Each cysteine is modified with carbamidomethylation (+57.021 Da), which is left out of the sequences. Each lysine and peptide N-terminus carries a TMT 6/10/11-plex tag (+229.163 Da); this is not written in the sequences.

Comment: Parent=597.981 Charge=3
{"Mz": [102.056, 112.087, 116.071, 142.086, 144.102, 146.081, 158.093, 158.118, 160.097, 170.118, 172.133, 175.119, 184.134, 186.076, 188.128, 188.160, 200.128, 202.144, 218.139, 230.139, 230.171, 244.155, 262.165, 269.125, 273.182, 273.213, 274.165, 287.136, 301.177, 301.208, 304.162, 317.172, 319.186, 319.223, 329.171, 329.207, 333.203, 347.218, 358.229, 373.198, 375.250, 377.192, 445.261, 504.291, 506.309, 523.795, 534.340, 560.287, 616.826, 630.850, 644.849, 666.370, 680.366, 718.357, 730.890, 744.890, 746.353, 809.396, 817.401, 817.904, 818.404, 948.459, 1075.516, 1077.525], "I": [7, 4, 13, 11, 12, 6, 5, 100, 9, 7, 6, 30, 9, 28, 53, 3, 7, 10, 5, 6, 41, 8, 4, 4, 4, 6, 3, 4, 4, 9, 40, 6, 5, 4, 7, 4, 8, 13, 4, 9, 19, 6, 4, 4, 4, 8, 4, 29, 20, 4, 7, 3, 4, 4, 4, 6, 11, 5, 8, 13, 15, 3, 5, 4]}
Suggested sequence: AGSDGEANKAEER
How sure: near certain, 99%
PTMs: only the fixed ones | Monoisotopic mass: 1790.9164 Da | Bonds covered: 9 of 12 | Protein match: Alpha-protein kinase 3 (Alpk3, Q924C5) | Residues: 1151-1163 | Taxon: Mus musculus | Order taken from the database: G5-E6, A7-K9
Identified fragments: 102.056 [immonium E], 112.087 [immonium R-NH3], 158.093 [y1-NH3], 175.119 [y1], 230.171 [tag ion], 273.213 [a1], 287.136 [y2-NH3], 301.208 [b1], 304.162 [y2], 358.229 [b2], 445.261 [b3], 523.795 [y7++], 560.287 [b4], 616.826 [y9++], 644.849 [b9++], 680.366 [b10++], 718.357 [a6], 744.890 [b11++], 746.353 [b6]

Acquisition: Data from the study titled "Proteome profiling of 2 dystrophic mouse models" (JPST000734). Sample species: Mus musculus. Experimental condition: strain: C57BL/6 background; material: tibialis anterior muscle; health: mixed: healthy and Duchenne muscular dystrophy models; time: 16 weeks of age; multiplexed genotypes: wild type, mdx, mdx52 (3 mice each); fraction: IEF fraction 43. Proteins were digested with trypsin. The fragmentation method was HCD, and the measurements were made on Q Exactive.